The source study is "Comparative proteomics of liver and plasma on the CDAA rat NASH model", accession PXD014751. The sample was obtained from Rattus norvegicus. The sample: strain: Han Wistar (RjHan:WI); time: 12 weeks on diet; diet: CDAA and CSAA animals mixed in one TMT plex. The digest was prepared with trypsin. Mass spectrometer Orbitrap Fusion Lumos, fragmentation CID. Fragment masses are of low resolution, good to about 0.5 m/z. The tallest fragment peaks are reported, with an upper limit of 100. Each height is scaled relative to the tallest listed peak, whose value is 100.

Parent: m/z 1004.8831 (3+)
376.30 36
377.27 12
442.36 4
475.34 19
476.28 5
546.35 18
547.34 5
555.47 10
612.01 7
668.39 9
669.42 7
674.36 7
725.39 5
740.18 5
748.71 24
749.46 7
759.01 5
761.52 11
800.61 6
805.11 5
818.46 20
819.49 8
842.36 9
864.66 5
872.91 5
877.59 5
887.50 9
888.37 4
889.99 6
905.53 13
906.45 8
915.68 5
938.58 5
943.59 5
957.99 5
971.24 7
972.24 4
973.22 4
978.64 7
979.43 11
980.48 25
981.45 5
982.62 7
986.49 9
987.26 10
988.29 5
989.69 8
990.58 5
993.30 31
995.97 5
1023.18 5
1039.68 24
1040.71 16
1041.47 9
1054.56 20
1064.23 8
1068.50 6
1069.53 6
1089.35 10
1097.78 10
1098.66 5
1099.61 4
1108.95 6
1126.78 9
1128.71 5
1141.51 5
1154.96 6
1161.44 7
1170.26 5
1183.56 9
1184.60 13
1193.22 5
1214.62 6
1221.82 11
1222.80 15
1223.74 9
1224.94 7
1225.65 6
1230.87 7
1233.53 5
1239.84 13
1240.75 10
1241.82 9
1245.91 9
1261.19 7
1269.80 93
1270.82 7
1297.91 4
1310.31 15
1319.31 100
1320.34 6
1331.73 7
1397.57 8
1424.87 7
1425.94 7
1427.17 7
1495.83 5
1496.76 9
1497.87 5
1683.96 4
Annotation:
| m/z | ion |
|---|---|
| 376.30 | y1+ +K[TMT6plex] |
| 475.34 | y2+ +V |
| 546.35 | y3+ +A |
| 674.36 | y4+ +Q |
| 761.52 | y5+ +S |
| 818.46 | y6+ +G |
| 905.53 | y7+ +S |
| 1068.50 | y8+ +Y |
| 1183.56 | y9+ +D |
| 759.01 | y12++ +GEF |
| 943.59 | y16++ |
| 987.26 | y17++ +S |
| 442.36 | b2+ +[TMT6plex]-VL |
| 555.47 | b3+ +I |
| 668.39 | b4+ +L |
| 1039.68 | b9+ |
| 1126.78 | b10+ +S |
| 1239.84 | b11+ +I |
| 1424.87 | b13+ +GQ |
| 1495.83 | b14+ +A |
| 748.71 | b14++ |
| 1054.56 | b19++ |
| 1097.78 | b20++ +S |
| 1221.82 | b11-H2O+ |
| 1222.80 | b11-NH3+ |
| 377.27 | y1+ iso1 |
| 476.28 | y2+ iso1 |
| 547.34 | y3+ iso1 |
| 819.49 | y6+ iso1 |
| 906.45 | y7+ iso1 |
| 1040.71 | b9+ iso1 |
| 1223.74 | b11-NH3+ iso1 |
| 1240.75 | b11+ iso1 |
| 1425.94 | b13+ iso1 |
Putative peptide: [TMT6plex]-VLILGSGGLSIGQAGEFDYSGSQAVK[TMT6plex] picked at isotope +1
How sure: 0.60
Runners-up: [TMT6plex]-VLILGSGGLSIGQ[Deamidated]AGEFDYSGSQAVK[TMT6plex] (0.20); none of these (0.20)
Either deamidation, or the instrument picked a heavier isotope.